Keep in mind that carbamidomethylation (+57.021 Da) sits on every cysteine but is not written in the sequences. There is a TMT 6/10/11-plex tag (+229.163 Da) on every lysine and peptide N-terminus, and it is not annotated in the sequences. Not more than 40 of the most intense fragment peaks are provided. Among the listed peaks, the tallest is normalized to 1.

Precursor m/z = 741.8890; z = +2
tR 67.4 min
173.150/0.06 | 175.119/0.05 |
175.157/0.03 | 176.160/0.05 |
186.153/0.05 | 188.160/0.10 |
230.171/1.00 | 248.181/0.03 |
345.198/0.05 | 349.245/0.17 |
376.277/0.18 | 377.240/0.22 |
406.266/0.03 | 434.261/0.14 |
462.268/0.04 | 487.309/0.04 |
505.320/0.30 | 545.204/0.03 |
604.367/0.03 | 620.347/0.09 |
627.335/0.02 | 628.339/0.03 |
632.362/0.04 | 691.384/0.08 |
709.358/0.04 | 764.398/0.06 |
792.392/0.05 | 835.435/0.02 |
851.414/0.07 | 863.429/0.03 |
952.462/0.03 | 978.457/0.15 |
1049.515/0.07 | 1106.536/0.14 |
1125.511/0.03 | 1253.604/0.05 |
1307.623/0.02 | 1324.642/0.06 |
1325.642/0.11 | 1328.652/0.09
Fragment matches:
whole tag 230.171
a1 349.245
y1 376.277
b1 377.240
a2 406.266
b2 434.261
y2-H2O 487.309
y2 505.320
PTCAD internal 545.204
a4 604.367
y3 620.347
b4 632.362
y4 691.384
a5 764.398
b5 792.392
a6 835.435
y5 851.414
b6 863.429
y6 952.462
b7 978.457
y7 1049.515
y8 1106.536
Proposed sequence: FGPTCADEK
Probability: 0.99
Competing matches: nothing close
Modifications: only the fixed ones
Formula: C59[13C]8H105N13[15N]2O20S
Calculated mass: 1481.7590 Da
Error: +3.0 ppm
Explained intensity: 76%
Cleavages seen: 8 of 8
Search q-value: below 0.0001
Species: Mus musculus
Precursor neutral mass: 1481.763 Da

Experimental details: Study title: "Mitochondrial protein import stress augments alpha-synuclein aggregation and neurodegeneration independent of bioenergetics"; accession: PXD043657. Organism(s): Mus musculus. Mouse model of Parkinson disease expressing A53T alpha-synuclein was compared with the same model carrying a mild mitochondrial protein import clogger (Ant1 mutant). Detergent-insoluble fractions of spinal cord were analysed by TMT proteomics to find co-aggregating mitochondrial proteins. The sample: material: spinal cord, Triton X-100 insoluble fraction; extract: 0.5% Triton X-100 insoluble fraction. Proteins were cut into peptides with trypsin. Run on Orbitrap Fusion Lumos.